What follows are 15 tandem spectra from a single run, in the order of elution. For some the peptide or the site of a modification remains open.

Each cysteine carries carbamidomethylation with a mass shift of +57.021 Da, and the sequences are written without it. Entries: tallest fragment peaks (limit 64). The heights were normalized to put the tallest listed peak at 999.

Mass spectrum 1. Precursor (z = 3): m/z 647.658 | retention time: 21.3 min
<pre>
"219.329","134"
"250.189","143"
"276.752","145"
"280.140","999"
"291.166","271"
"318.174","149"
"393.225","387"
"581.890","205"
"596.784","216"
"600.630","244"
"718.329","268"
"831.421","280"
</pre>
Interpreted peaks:
y3 +SGK: 291.17
y11++: 596.78
y14++ +GGE: 718.33
y16++ +LL: 831.42
b3 +AAH: 280.14
b4 +L: 393.23
Proposed peptides:
- AAHLLGGETD(-18.01)HSHTLQSGK, 0.20
- AAHLLGGETDHSHT(-18.01)LQSGK, 0.05
- AAHLLGGET(-18.01)DHSHTLQSGK, 0.05
Neutral mass: 1939.952 Da

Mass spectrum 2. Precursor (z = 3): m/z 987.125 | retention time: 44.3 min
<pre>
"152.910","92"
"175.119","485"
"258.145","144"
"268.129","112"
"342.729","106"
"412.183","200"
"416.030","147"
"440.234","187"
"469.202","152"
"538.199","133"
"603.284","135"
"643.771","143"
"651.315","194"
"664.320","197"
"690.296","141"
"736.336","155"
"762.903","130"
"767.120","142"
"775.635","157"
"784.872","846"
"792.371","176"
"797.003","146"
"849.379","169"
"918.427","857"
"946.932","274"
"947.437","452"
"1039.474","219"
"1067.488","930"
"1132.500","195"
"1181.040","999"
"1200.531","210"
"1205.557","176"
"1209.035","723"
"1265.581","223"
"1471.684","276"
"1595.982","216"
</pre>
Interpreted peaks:
y1 +R: 175.12
y3 +QH: 440.23
y5 +SH: 664.32
y6 +Q: 792.37
y13++: 651.32
y15 +P(+15.99)G: 1471.68
y15++: 736.34
y16++ +P: 784.87
y19++ +PP(+15.99)G: 918.43
y20++ +G: 946.93
y26++: 1209.04
y27++ +L: 1265.58
b3 +GLS: 258.15
b12: 1067.49
y26-NH3++: 1200.53
b5-H2O: 412.18
int. GPP(+15.99): 268.13
y20++ 13C: 947.44
Proposed peptides:
- GLSGDLGPEGPSGPP(+15.99)GPP(+15.99)GPPGSGGGQSHQHR, 0.25
- GLSGDLGPEGPSGPP(+15.99)GPPGPP(+15.99)GSGGGQSHQHR, 0.10
Neutral mass: 2958.353 Da

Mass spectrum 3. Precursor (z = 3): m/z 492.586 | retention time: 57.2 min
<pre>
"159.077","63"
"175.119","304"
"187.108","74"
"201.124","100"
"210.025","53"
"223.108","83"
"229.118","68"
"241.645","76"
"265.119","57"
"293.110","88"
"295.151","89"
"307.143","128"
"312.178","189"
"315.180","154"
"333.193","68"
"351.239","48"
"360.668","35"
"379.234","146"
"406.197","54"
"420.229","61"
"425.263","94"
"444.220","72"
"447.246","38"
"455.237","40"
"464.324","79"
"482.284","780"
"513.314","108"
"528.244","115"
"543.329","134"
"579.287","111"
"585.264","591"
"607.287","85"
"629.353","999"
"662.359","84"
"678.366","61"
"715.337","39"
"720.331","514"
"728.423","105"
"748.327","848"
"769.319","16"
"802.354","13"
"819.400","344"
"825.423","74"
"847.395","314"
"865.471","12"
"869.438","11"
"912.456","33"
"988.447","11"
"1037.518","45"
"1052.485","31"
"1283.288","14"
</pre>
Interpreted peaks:
y1 +R: 175.12
y2 +H: 312.18
y3 +L: 425.26
y4 +G: 482.28
y4++: 241.65
y5 +F: 629.35
y5++: 315.18
y6 +V: 728.42
b4: 528.24
b5 +G: 585.26
b6 +Y: 748.33
b7 +V: 847.40
y2-NH3: 295.15
a6: 720.33
a7: 819.40
int. RTEG: 444.22
int. FGLH: 455.24
Proposed peptides:
- (+26.02)-DRTEGYVFGLHR, 0.60
Neutral mass: 1474.736 Da

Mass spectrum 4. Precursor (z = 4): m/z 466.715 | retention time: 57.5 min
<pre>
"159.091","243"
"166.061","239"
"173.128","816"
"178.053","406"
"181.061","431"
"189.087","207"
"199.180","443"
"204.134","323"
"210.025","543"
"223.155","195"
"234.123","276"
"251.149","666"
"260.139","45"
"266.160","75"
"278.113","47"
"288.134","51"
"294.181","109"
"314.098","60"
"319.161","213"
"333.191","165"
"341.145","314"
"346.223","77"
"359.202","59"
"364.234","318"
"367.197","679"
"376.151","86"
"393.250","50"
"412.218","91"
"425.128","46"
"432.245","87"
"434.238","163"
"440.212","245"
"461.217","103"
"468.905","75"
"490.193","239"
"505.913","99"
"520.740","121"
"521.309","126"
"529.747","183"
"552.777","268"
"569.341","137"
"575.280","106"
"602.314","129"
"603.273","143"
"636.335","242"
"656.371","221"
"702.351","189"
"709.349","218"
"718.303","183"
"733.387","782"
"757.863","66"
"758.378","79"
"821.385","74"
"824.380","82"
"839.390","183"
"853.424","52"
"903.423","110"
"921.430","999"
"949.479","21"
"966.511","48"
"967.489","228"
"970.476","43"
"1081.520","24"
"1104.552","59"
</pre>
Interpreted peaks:
y2 +WK: 333.19
y3 +T: 434.24
y6 +EFE: 839.39
y7 +K: 967.49
y8 +H: 1104.55
y8++: 552.78
y9++ +V: 602.31
y11++ +AE: 702.35
y6-H2O: 821.39
y7-H2O: 949.48
y12-H2O++: 757.86
b3-H2O: 314.10
immonium W: 159.09
Proposed peptides:
- EDSEAEVHKEFETWK, 0.90
Elemental formula: C82H118N20O30 | Calculated monoisotopic mass: 1862.8323 Da | Share of listed intensity explained: 14% | Backbone bonds with an ion: 7 of 14 | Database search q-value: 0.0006 | Protein match: Cystein proteinase inhibitor protein salarin (salarin, Q70SU8) | Species: Salmo salar | Neutral mass: 1862.831 Da

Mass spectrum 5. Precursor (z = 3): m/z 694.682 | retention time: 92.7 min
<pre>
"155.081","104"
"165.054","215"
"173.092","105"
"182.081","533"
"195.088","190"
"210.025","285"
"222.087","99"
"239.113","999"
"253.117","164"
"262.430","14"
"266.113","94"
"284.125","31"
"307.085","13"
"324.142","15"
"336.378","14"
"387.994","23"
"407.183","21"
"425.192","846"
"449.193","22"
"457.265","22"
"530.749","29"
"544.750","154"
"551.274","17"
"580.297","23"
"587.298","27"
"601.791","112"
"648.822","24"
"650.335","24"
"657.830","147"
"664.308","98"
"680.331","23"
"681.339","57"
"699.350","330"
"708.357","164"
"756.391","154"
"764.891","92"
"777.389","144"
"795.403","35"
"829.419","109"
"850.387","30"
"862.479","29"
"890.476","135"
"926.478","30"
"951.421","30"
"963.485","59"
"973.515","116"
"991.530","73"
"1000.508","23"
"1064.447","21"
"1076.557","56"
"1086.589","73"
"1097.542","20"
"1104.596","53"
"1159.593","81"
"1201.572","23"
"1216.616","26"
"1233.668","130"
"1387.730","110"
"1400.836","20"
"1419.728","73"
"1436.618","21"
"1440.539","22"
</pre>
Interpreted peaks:
y1 +Y: 182.08
y2 +A: 253.12
b2 +TH: 239.11
b3 +W: 425.19
b6 +PVS: 708.36
b8 +EN: 951.42
b9++ +H: 544.75
b10 +L: 1201.57
b11++ +L: 657.83
b13++ +TL: 764.89
b14++ +E: 829.42
b3-H2O: 407.18
b11-H2O++: 648.82
b12-H2O++: 699.35
b13-NH3++: 756.39
int. AT-H2O: 155.08
int. AT: 173.09
int. HW: 324.14
int. LTLE: 457.27
int. PVSENH: 664.31
Proposed peptides:
- THWPVSENHLLTLEATAY, 0.99
Elemental formula: C95H140N24O29 | Calculated monoisotopic mass: 2081.0218 Da | Share of listed intensity explained: 61% | Backbone bonds with an ion: 11 of 17 | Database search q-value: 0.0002 | Protein match: Complement C3 isoform X1 (LOC106564830, A0A1S3L7F1) | Species: Salmo salar | Neutral mass: 2081.024 Da

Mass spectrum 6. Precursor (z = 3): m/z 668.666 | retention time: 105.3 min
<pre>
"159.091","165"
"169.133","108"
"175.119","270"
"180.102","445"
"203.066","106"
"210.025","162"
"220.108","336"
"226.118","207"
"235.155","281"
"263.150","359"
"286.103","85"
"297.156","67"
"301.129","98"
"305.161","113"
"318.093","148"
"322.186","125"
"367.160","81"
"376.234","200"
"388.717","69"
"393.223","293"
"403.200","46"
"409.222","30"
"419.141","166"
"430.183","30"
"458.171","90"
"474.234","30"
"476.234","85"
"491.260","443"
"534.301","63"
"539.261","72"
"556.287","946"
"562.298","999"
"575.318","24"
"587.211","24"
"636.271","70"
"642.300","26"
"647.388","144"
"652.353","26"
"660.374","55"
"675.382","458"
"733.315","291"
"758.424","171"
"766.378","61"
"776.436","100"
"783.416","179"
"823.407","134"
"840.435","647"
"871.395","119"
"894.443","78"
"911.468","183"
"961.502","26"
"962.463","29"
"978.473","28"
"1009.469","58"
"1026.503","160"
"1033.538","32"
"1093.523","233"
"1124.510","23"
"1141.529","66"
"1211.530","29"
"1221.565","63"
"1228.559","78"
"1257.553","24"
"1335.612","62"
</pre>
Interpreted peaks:
y1 +R: 175.12
y2 +F: 322.19
y3 +A: 393.22
y4 +Y: 556.29
y6 +NI: 783.42
y7 +G: 840.44
y8 +A: 911.47
y9 +D: 1026.50
y10 +D: 1141.53
y11 +S: 1228.56
b2 +(+26.02)-VH: 263.15
b3 +L: 376.23
b4 +D: 491.26
b5 +A: 562.30
b6 +I: 675.38
b7 +T: 776.44
b7++: 388.72
b10 +SDD: 1093.52
b12 +AG: 1221.57
b13 +N: 1335.61
y2-NH3: 305.16
y4-NH3: 539.26
y5-NH3: 652.35
y6-NH3: 766.38
y7-NH3: 823.41
y8-NH3: 894.44
y9-NH3: 1009.47
y10-NH3: 1124.51
y11-NH3: 1211.53
b7-H2O: 758.42
a2: 235.16
a5: 534.30
a6: 647.39
int. SD: 203.07
int. SDD: 318.09
int. TSDD: 419.14
Proposed peptides:
- (+26.02)-VHLDAITSDDAGNIYAFR, 0.90
Calculated monoisotopic mass: 2002.9749 Da | Share of listed intensity explained: 73% | Backbone bonds with an ion: 16 of 17 | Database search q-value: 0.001 | Protein match: Hemopexin (hpxa, A0A1S3PQV6) | Species: Salmo salar | Neutral mass: 2002.976 Da

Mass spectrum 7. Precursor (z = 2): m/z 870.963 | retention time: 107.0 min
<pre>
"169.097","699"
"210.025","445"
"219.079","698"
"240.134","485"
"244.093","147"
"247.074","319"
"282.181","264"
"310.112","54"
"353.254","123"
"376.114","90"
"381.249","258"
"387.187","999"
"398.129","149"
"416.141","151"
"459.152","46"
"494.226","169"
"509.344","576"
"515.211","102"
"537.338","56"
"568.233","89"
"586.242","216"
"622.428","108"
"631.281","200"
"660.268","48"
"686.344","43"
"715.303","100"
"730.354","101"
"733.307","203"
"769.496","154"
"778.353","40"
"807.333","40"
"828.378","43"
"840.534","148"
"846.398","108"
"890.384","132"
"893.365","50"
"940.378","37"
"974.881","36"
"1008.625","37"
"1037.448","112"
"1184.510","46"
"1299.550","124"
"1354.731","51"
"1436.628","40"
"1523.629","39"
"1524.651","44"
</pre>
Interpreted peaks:
y4: 387.19
b3 +DGA: 244.09
b5 +GD: 416.14
b6 +V: 515.21
b7 +A: 586.24
b8 +F: 733.31
b9 +I: 846.40
b14: 1354.73
b5-H2O: 398.13
b7-H2O: 568.23
b8-H2O: 715.30
b9-H2O: 828.38
int. PAA: 240.13
int. PLA: 282.18
int. PLAV: 381.25
Proposed peptides:
- DGAGDVAFIKPLAVPAAE, 0.90
Elemental formula: C79H125N19O25 | Calculated monoisotopic mass: 1739.9094 Da | Share of listed intensity explained: 41% | Backbone bonds with an ion: 7 of 17 | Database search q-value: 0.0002 | Neutral mass: 1739.911 Da

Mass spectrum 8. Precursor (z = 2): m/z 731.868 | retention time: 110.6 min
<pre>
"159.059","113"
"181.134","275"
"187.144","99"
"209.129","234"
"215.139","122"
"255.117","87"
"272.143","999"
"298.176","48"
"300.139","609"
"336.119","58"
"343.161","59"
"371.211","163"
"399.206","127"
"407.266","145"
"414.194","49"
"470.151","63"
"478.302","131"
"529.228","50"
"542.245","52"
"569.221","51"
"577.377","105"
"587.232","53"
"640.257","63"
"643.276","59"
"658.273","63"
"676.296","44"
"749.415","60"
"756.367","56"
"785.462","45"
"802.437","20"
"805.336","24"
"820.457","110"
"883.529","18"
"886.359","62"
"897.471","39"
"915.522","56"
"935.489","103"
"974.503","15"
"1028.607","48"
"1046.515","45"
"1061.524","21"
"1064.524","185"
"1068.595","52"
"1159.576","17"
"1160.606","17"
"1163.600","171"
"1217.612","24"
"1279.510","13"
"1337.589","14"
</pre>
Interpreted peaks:
y3 +FIK: 407.27
y4 +A: 478.30
y5 +V: 577.38
y7 +GD: 749.42
y8 +A: 820.46
y9 +D: 935.49
y10 +E: 1064.52
y11 +V: 1163.60
b2 +(+26.02)-CL: 300.14
b3 +V: 399.21
b5 +ED: 643.28
b8 +AGD: 886.36
y8-H2O: 802.44
y10-H2O: 1046.52
a1: 159.06
a2: 272.14
a3: 371.21
int. AGDV: 343.16
Proposed peptides:
- (+26.02)-CLVEDAGDVAFIK, 0.90
Calculated monoisotopic mass: 1461.7174 Da | Share of listed intensity explained: 64% | Backbone bonds with an ion: 8 of 12 | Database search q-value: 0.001 | Neutral mass: 1461.721 Da

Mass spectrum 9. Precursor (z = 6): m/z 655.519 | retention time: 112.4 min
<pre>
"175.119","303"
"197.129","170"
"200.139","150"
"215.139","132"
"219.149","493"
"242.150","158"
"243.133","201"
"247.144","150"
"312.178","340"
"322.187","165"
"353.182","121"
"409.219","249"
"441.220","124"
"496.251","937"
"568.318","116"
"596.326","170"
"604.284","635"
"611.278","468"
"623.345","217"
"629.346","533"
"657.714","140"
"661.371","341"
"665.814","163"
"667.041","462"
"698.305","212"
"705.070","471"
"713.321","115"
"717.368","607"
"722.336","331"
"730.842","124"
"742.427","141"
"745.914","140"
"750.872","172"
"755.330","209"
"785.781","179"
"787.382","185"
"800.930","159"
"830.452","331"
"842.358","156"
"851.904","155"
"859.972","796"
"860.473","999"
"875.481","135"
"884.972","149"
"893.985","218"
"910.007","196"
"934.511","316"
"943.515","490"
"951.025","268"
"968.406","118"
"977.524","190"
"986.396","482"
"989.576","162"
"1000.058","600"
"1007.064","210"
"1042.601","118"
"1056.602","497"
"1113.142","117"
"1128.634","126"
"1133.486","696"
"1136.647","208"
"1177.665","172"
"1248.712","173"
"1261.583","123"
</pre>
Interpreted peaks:
y1 +R: 175.12
y2 +F: 322.19
y3 +S: 409.22
y4 +S: 496.25
y5 +D: 611.28
y6 +S: 698.31
y7 +G: 755.33
y8 +S: 842.36
y11 +FGS: 1133.49
y12 +K: 1261.58
y14++ +QA: 730.84
y15++ +L: 787.38
y16++ +E: 851.90
b2 +VP: 197.13
b15++: 800.93
b18++ +VVS: 943.52
b18+++: 629.35
b19++ +I: 1000.06
b19+++: 667.04
b20++ +L: 1056.60
b21++ +L: 1113.14
b21+++: 742.43
b22++ +E: 1177.67
y10-H2O: 968.41
b18-H2O++: 934.51
int. AK: 200.14
int. IT: 215.14
int. LQ: 242.15
int. LE: 243.13
Proposed peptides:
- VPAHAVITRPETRGDVVSILLELQAKFGSSGSDSSFR via the M+1 peak, 0.98
Elemental formula: C172H280N50O55 | Calculated monoisotopic mass: 3926.0650 Da | Share of listed intensity explained: 46% | Backbone bonds with an ion: 18 of 36 | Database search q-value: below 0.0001 | Neutral mass: 3927.070 Da (M+1 peak)

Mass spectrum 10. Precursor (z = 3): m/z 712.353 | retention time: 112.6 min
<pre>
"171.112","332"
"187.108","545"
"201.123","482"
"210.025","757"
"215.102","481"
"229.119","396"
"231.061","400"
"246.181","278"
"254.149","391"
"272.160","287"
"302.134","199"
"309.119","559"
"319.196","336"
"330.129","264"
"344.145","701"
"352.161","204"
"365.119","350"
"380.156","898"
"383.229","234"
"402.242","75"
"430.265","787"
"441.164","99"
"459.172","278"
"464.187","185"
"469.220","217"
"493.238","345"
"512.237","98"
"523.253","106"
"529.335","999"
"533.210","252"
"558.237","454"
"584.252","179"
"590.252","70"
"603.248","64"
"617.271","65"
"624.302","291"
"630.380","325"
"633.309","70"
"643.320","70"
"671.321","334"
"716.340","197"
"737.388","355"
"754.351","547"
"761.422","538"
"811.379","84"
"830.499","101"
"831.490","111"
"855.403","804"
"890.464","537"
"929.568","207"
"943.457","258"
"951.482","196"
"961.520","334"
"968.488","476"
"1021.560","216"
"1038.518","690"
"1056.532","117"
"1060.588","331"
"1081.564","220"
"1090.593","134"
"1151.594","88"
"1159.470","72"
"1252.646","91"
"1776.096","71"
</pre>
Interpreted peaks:
y3 +ATK: 319.20
y5 +PL: 529.34
y6 +T: 630.38
y7 +M: 761.42
y8 +E: 890.46
y10 +SL: 1090.59
b2 +N(+0.98)D: 231.06
b3 +V: 330.13
b4 +E: 459.17
b5 +V: 558.24
b6 +I: 671.32
b4-H2O: 441.16
b8-H2O: 811.38
a3: 302.13
int. IGT-H2O: 254.15
int. IGT: 272.16
int. DVE: 344.15
int. TPLA: 383.23
Proposed peptides:
- N(+0.98)DVEVIGTSESLEMTPLATK, 0.98
Elemental formula: C90H151N21O36S | Calculated monoisotopic mass: 2134.0351 Da | Share of listed intensity explained: 33% | Backbone bonds with an ion: 11 of 19 | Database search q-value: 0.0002 | Protein match: EGF-like domain-containing protein (LOC106606371, A0A1S3S0Q1) | Species: Salmo salar | Neutral mass: 2134.037 Da

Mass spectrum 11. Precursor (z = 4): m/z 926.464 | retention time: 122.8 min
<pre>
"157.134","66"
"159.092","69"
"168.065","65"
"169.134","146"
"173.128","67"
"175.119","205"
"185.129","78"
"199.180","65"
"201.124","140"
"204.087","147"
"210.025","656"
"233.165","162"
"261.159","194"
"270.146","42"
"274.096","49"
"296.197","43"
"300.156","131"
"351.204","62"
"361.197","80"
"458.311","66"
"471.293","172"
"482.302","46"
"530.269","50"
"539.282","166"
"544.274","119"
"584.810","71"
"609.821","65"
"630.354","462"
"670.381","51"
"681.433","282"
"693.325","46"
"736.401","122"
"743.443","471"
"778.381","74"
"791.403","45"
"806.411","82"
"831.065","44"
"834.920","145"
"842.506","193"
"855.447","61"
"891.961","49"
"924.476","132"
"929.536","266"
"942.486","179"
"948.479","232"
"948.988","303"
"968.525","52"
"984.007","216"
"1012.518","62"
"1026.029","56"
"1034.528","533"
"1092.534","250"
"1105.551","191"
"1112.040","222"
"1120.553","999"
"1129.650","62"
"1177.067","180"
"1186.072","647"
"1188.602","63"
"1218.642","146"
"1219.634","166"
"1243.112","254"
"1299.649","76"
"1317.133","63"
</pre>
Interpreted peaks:
y1 +R: 175.12
y6: 736.40
y8 +FE: 1012.52
y9++ +R: 584.81
y13++: 778.38
y14++ +I: 834.92
y16++ +NL: 948.48
y17++ +A: 984.01
y18++ +T: 1034.53
y20++ +GD: 1120.55
y21++ +M: 1186.07
b2 +AL: 185.13
b3 +D: 300.16
b6 +LKE: 670.38
b8 +GQ: 855.45
b9 +S: 942.49
b10 +Y: 1105.55
b11 +L: 1218.64
b11++: 609.82
y18-NH3++: 1026.03
y20-NH3++: 1112.04
y21-H2O++: 1177.07
b9-H2O: 924.48
b10-H2O++: 544.27
a2: 157.13
y16++ 13C: 948.99
Proposed peptides:
- ALDLKEGQSYLLMGDTANLIQSGDRFEYVLGER via the M+1 peak, 0.35
Neutral mass: 3701.827 Da (M+1 peak)

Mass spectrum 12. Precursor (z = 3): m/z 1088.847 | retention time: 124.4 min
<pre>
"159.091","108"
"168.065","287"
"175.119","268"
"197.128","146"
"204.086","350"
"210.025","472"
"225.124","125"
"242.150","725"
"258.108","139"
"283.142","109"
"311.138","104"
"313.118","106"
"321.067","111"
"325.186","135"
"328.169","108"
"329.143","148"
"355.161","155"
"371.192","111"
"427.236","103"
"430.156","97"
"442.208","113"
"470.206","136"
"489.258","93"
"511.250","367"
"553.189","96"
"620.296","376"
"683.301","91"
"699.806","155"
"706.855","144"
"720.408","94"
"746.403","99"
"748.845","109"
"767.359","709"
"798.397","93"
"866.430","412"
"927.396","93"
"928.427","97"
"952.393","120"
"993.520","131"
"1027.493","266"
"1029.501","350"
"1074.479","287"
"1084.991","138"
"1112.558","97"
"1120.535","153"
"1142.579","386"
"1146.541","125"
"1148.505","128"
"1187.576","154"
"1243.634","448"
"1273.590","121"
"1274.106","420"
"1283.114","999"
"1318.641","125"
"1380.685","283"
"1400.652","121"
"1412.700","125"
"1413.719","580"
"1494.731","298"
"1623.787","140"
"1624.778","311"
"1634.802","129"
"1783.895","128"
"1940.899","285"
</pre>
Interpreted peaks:
y1 +R: 175.12
y5: 620.30
y6 +F: 767.36
y7 +V: 866.43
y8 +Y: 1029.50
y9 +L: 1142.58
y10 +T: 1243.63
y11 +H: 1380.69
y12 +N: 1494.73
y13 +E: 1623.79
y16 +STE: 1940.90
y17++ +L: 1027.49
y19++ +AD: 1120.54
b2 +LQ: 242.15
b3 +E: 371.19
y22-NH3++: 1274.11
b2-NH3: 225.12
b7-H2O: 683.30
int. QE: 258.11
int. APN: 283.14
int. PNI: 325.19
int. QEGD: 430.16
int. PNIAD: 511.25
immonium W: 159.09
Proposed peptides:
- LQEGDSAPNIADLSTEENHTLYVFGWMAR, 0.99
Elemental formula: C143H214N38O48S | Calculated monoisotopic mass: 3263.5193 Da | Share of listed intensity explained: 48% | Backbone bonds with an ion: 15 of 28 | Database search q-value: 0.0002 | Protein match: Protein LEG1 homolog (LOC106607754, A0A1S3S853) | Species: Salmo salar | Neutral mass: 3263.519 Da

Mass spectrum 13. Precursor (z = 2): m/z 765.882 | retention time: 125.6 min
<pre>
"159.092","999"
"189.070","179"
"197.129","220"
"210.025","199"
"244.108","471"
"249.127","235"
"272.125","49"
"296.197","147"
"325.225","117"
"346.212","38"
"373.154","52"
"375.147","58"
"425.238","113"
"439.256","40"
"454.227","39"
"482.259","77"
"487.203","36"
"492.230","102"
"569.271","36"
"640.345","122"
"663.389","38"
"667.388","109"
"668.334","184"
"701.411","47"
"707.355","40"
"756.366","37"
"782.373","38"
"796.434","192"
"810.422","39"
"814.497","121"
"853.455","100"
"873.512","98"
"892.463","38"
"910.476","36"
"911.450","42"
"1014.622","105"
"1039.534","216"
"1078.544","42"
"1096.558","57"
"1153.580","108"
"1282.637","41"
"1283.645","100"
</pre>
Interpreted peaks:
y2 +MV: 249.13
y4 +WG: 492.23
b2 +GW: 244.11
b6: 667.39
b7 +E: 796.43
b8 +G: 853.46
b9 +W: 1039.53
b11 +WG: 1282.64
int. GM: 189.07
int. PV: 197.13
int. PVV: 296.20
int. KPV: 325.23
int. WGM: 375.15
int. PVVE: 425.24
int. PVVEG: 482.26
immonium W: 159.09
Proposed peptides:
- GWKPVVEGWWGMV, 0.95
- GWKPVVEGWGWMV, 0.05
Elemental formula: C75H103N17O16S | Calculated monoisotopic mass: 1529.7489 Da | Share of listed intensity explained: 65% | Backbone bonds with an ion: 6 of 12 | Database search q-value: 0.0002 | Protein match: Complement factor H-like (LOC106598656, A0ABM3EHC4) | Species: Salmo salar | Neutral mass: 1529.749 Da

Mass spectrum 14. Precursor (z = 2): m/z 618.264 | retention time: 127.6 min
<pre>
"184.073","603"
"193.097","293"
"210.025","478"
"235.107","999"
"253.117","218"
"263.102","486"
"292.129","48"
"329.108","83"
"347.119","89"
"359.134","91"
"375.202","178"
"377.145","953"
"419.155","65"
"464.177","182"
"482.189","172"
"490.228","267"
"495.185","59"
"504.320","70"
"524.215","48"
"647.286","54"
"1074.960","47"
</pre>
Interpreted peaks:
y2 +YA: 253.12
b2 +DF: 263.10
b3 +N: 377.15
b4 +L: 490.23
y3-H2O: 292.13
b3-H2O: 359.13
a2: 235.11
int. SSDG: 347.12
int. FNL: 375.20
Proposed peptides:
- DFNLFSSDGYA, 0.75
Neutral mass: 1234.513 Da

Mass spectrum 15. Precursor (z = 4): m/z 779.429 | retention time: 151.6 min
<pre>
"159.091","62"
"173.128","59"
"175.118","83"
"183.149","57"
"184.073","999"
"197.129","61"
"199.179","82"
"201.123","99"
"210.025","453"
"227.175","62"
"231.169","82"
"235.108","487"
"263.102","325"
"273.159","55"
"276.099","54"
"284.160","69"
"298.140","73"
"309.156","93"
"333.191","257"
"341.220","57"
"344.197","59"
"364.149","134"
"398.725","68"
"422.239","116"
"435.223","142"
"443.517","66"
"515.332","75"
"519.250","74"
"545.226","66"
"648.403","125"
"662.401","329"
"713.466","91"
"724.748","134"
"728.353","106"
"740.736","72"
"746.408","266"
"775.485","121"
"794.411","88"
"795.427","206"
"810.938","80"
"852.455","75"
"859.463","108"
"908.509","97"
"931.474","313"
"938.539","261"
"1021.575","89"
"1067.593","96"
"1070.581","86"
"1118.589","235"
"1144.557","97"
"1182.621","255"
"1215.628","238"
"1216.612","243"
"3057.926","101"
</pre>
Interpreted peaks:
y2 +WK: 333.19
y4 +GE: 519.25
y6 +FK: 794.41
y7 +H: 931.47
y10 +NAV: 1215.63
y17++: 1021.58
b2 +VT: 201.12
b3-H2O: 298.14
b8-H2O: 859.46
a2: 173.13
immonium W: 159.09
Proposed peptides:
- VTDFLTSLPPNLLLM(+15.99)LINAVHFKGEWK via the M+2 peak, 0.55
- VTDFLTSLPPN(+0.98)LLLM(+15.99)LINAVHFKGEWK via the M+1 peak, 0.20
- VTDFLTSLPPNLLLM(+15.99)LIN(+0.98)AVHFKGEWK via the M+1 peak, 0.15
Neutral mass: 3113.687 Da (M+2 peak)

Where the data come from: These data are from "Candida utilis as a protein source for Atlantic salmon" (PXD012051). The material is from Salmo salar. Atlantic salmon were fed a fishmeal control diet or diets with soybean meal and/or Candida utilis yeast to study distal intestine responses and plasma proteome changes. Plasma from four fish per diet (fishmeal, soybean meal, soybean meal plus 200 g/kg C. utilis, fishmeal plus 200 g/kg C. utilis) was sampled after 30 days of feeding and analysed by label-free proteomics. Plasma diluted to 40 µg protein, in-solution trypsin digestion, ZipTip C18 cleanup; nanoLC on 50 cm Acclaim PepMap C18 coupled to Q Exactive, DDA top-10 HCD, label-free MS1 quantification with MaxQuant. Experimental condition: material: blood plasma. The proteins had been digested by trypsin. Instrument of acquisition: Q Exactive.